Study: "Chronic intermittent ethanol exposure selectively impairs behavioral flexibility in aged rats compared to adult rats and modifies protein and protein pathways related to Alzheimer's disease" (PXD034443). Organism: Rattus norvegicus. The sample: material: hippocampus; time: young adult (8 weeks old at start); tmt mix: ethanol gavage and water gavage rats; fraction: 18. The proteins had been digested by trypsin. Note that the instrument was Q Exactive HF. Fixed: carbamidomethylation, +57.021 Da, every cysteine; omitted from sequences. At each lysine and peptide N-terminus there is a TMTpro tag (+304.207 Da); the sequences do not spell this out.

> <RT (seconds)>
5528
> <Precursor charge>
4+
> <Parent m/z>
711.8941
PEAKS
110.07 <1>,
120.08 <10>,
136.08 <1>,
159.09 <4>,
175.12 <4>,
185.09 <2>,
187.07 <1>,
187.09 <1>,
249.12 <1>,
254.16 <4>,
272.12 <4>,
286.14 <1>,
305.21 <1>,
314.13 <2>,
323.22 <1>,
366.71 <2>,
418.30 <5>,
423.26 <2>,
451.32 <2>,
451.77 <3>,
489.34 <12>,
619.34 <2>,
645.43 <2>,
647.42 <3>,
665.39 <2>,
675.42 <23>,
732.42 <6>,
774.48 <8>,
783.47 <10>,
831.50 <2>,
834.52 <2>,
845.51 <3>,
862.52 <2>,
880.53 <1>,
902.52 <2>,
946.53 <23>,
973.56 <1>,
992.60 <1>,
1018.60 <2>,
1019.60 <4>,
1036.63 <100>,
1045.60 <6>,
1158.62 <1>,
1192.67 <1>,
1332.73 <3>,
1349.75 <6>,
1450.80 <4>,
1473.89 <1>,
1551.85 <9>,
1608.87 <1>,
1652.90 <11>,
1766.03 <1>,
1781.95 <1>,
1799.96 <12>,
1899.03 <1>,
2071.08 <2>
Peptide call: LAWVGDVFTTTPTDPRPLTSPLR
Confidence in the match: 99%
Modifications: only the fixed ones; Chemical formula: C124[13C]7H207N31[15N]2O37; Theoretical neutral mass: 2843.5506 Da; Mass error: -1.2 ppm; Measured neutral mass: 2843.547 Da; Order not fixed by the main ion series: P12-D14, P15-R16, P17-L22
Marked peaks:
- y1, 175.12
- y7, 783.47
- y9, 1036.63
- y12, 1349.75
- y13, 1450.80
- y14, 1551.85
- y15, 1652.90
- y16, 1799.96
- y17, 1899.03
- y19, 2071.08
- b1, 418.30
- b2, 489.34
- b3, 675.42
- b4, 774.48
- b5, 831.50
- b6, 946.53
- b7, 1045.60
- b8, 1192.67
- y9-NH3, 1019.60
- y12-NH3, 1332.73
- y16-H2O, 1781.95
- a3, 647.42
- int(SP), 185.09
- int(FT), 249.12
- int(PR), 254.16
- int(VGD), 272.12
- int(TSP), 286.14
- int(PTD), 314.13
- F immonium, 120.08
- W immonium, 159.09
- tag ion, 305.21